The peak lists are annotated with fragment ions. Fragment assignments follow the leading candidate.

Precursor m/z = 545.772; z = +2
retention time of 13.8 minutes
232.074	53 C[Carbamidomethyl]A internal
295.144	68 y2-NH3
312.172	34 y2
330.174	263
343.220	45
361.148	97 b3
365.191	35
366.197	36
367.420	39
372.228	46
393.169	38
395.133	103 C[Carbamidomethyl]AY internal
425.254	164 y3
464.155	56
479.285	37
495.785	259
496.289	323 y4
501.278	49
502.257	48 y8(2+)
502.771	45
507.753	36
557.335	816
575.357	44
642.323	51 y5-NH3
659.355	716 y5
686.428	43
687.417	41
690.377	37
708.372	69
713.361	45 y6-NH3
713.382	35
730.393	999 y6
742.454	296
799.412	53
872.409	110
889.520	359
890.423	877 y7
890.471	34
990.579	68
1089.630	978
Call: SLC[Carbamidomethyl]AYAIHR (very strong)
Modifications: carbamidomethylation on C3 | Elemental formula: C47H75N15O13S | Theoretical neutral mass: 1089.5389 Da | Intensity explained: 47% | Bond coverage: 7 of 8 | Measured neutral mass: 1089.529 Da | Residues whose order the peaks leave open: H8-R9

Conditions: The proteins underwent trypsin digestion.